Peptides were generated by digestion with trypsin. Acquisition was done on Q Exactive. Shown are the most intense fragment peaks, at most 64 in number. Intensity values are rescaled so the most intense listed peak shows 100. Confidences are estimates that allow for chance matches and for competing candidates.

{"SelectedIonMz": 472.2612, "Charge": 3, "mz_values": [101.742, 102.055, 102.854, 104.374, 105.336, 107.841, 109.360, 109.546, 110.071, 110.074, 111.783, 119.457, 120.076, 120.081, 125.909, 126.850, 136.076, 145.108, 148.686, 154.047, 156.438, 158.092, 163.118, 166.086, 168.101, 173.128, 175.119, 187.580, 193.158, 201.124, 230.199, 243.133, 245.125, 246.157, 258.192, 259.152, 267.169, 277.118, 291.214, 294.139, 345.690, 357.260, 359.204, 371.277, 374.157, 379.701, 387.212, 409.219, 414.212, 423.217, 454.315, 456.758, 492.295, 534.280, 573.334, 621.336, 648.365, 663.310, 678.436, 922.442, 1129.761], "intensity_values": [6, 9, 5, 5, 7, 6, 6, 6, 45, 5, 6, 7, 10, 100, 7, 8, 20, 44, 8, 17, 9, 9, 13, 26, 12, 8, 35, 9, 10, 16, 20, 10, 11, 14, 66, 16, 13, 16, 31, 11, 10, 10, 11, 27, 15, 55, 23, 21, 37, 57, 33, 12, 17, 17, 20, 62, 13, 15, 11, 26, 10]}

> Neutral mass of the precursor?
The expression (m/z − 1.00728) × 3 evaluates to 1413.762 Da.

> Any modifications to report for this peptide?
Yes: an iTRAQ 4-plex tag on the N-terminus.

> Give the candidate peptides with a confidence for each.
(itraq4)-LYAEHSLLDLP
Assignment confidence: 90%
Competing matches: none found

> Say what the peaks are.
102.055 -> immonium E, 110.071 -> immonium H, 136.076 -> immonium Y, 145.108 -> intact tag, 230.199 -> a1+, 258.192 -> b1+, 379.701 -> b5++, 414.212 -> b6-H2O++, 423.217 -> b6++, 492.295 -> b3+, 621.336 -> b4+

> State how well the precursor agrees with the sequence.
The calculated m/z is 472.2615, so the error is -0.6 ppm.

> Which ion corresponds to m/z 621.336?
m/z 621.336 corresponds to b4+, i.e. the first 4 residues (LYAE), charge 1+.

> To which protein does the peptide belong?
Ceramide-1-phosphate transfer protein (Cptp, Q8BS40), residues 206 to 216.

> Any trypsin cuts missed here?
Zero.